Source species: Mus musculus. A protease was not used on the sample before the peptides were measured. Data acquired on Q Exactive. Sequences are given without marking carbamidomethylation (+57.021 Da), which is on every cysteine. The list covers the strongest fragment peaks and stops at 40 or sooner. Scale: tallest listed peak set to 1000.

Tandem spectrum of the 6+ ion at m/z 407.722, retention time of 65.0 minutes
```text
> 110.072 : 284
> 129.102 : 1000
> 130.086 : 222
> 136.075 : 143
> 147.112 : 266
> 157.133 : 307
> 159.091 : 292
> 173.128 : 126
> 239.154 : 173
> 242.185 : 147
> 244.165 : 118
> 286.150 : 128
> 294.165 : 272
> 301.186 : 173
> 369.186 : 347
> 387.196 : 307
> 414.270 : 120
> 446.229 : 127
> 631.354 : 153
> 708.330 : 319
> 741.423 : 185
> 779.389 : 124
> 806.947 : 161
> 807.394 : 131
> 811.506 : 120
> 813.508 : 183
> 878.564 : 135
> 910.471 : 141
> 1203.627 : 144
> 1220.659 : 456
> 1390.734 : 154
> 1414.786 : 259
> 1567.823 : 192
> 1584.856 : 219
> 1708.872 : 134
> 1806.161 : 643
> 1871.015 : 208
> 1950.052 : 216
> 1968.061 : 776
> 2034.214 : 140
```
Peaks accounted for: 147.112 y1, 1871.015 y16, 1968.061 y17, 286.150 b2, 387.196 b3, 129.102 y1-18, 130.086 y1-17, 242.185 y2-18, 1950.052 y17-18, 369.186 b3-18, 110.072 imm. H
Sequence: RETSPEQRGSEVHTKKTVMIK (good)
Mods: none
Backbone bonds with an ion: 5 of 20
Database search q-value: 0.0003